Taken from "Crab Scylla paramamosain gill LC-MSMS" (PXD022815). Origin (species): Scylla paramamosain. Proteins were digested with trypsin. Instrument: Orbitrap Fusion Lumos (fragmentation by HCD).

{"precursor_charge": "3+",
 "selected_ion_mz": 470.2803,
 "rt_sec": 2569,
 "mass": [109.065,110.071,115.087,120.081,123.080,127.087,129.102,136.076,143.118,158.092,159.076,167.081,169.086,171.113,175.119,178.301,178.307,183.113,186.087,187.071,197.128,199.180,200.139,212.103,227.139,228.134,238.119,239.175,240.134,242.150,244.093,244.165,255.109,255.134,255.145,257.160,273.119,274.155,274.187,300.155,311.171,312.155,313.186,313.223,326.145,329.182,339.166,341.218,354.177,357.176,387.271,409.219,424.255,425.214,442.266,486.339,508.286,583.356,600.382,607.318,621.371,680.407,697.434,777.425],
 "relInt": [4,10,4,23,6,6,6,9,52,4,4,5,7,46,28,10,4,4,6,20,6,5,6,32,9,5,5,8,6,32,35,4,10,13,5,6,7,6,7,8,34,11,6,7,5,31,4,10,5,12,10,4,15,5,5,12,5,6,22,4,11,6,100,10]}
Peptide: AVAVANSVPNVLVR (confidence 99%)
Elemental formula: C62H109N19O18 | Precursor error: -0.5 ppm | Bonds covered: 9 of 13 | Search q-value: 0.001 | Protein: Uncharacterized protein (O3P69_011227, A0AAW0SUM8) | Species: Scylla paramamosain | Measured neutral mass: 1407.819 Da
Identified fragments: 143.118 is a2 | 158.092 is y1-NH3 | 171.113 is b2 | 175.119 is y1 | 186.087 is internal AN | 197.128 is internal VP | 212.103 is internal PN | 242.150 is b3 | 255.109 is internal ANS-H2O | 257.160 is y2-NH3 | 273.119 is internal ANS | 274.187 is y2 | 311.171 is internal VPN | 313.223 is a4 | 341.218 is b4 | 387.271 is y3 | 424.255 is internal PNVL | 486.339 is y4 | 508.286 is b6-H2O | 583.356 is y5-NH3 | 600.382 is y5 | 680.407 is y6-NH3 | 697.434 is y6